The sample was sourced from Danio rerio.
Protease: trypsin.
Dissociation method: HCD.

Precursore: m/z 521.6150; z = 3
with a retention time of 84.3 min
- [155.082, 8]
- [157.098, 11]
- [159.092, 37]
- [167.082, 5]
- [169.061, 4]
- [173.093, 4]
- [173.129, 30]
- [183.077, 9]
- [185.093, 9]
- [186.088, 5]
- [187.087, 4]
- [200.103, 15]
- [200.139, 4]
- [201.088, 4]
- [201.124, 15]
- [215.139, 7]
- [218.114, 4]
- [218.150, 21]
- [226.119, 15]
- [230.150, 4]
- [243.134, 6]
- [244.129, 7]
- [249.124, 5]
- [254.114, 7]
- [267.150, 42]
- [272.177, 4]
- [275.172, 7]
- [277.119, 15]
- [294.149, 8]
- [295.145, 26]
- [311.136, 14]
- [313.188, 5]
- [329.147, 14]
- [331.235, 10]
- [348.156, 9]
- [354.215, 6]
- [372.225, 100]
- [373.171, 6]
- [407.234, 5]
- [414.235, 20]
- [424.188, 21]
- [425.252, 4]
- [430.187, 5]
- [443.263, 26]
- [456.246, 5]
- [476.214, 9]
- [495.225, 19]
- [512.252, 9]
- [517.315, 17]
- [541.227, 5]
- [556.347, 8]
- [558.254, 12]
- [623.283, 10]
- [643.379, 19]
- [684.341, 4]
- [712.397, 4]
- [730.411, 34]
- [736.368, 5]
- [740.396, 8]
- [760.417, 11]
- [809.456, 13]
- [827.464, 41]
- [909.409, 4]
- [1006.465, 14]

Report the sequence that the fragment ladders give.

The neutral mass of the precursor (m/z 521.6150, 3+) is 1561.823 Da.

We read the y series from the C-terminus, starting from water plus a proton (19.018):
y2 218.150: +199.132 = possibly A + K (order not shown)
y3 275.172: +57.022 = G
y4 372.225: +97.053 = P
y5 443.263: +71.038 = A
y6 556.347: +113.084 = L/I
y7 643.379: +87.032 = S
y8 730.411: +87.032 = S
y9 827.464: +97.053 = P
End of the y ladder to MH+: 735.37 = a stretch that the mass alone does not identify

The b series is read from the N-terminus and starts from a proton (1.007):
b2 295.145: +294.138 = possibly F + F
b3 424.188: +129.043 = E
b4 495.225: +71.037 = A
b5 623.283: +128.058 = Q
b6 736.368: +113.085 = L/I

Result: [294.138 Da]EAQLPSSLAPG[199.132 Da], incomplete where a mass is shown. Read L as L or I.

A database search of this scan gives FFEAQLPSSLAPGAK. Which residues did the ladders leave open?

294.138 = FF (calculated 294.137)
199.132 = AK (calculated 199.132)
Calculated mass 1561.814 Da; observed 1561.823 Da.

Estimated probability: 99%
What each peak is:
  155.082 int(PG)
  157.098 int(PS-CO)
  167.082 int(PS-H2O)
  173.093 int(EA-CO)
  183.077 int(EA-H2O)
  185.093 int(PS)
  200.103 int(AQ)
  200.139 y2-H2O+
  201.088 int(EA)
  201.124 y2-NH3+
  218.150 y2+
  226.119 int(APG)
  249.124 int(FE-CO)
  267.150 a2+
  275.172 y3+
  277.119 int(FE)
  295.145 b2+
  311.136 int(EAQ-H2O)
  313.188 y7-H2O++
  329.147 int(EAQ)
  348.156 int(FEA)
  354.215 y4-H2O+
  372.225 y4+
  414.235 y9++
  424.188 b3+
  443.263 y5+
  456.246 int(PSSLA)
  476.214 int(FEAQ)
  495.225 b4+
  556.347 y6+
  623.283 b5+
  643.379 y7+
  712.397 y8-H2O+
  730.411 y8+
  736.368 b6+
  809.456 y9-H2O+
  827.464 y9+